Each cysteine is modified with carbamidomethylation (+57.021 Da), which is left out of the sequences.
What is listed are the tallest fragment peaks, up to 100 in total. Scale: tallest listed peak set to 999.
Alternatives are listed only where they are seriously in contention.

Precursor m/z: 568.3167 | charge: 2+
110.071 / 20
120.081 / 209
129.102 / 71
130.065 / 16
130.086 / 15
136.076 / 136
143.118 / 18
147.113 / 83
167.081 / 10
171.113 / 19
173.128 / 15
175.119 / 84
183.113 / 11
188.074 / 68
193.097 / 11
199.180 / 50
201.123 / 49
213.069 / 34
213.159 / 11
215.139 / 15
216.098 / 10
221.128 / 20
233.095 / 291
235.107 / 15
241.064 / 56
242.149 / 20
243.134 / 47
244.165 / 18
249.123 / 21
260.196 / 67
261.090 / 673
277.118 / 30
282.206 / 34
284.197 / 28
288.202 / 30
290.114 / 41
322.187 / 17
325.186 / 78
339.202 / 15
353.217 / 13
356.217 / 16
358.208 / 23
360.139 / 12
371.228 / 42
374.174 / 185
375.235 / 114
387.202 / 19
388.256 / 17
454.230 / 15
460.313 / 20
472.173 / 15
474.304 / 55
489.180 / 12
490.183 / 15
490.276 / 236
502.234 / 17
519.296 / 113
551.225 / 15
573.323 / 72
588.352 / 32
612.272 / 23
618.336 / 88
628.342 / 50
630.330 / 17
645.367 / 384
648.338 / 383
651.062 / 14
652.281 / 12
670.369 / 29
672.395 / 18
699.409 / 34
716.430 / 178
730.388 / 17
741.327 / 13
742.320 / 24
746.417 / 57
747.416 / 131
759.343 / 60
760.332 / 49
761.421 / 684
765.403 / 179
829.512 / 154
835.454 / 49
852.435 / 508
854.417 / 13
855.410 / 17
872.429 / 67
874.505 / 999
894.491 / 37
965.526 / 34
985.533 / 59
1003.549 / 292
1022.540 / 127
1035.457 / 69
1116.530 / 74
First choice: LGISFQPAFR [99%]
Chemical formula: C54H82N14O13
Cleavages seen: 8 of 9
From protein: Kinetochore-associated protein 1 (Kntc1, Q8C3Y4)
Organism: Mus musculus
Precursor neutral mass: 1134.619 Da
Labelled peaks: 120.08: immonium F, 143.12: a2, 171.11: b2, 175.12: y1, 284.20: b3, 322.19: y2, 353.22: b4-H2O, 371.23: b4, 490.28: y4, 618.34: y5, 628.34: b6-H2O, 765.40: y6, 852.44: y7, 965.53: y8, 1022.54: y9

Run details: The sample under study is from Mus musculus. Recorded for this sample: material: CD4+ effector T cells; extract: Strep-Tactin affinity purification of PD-1 complexes. Enzyme: trypsin. Instrument of acquisition: Orbitrap Fusion Lumos. Fragments with a clear isotope pattern were recalculated as singly charged ions.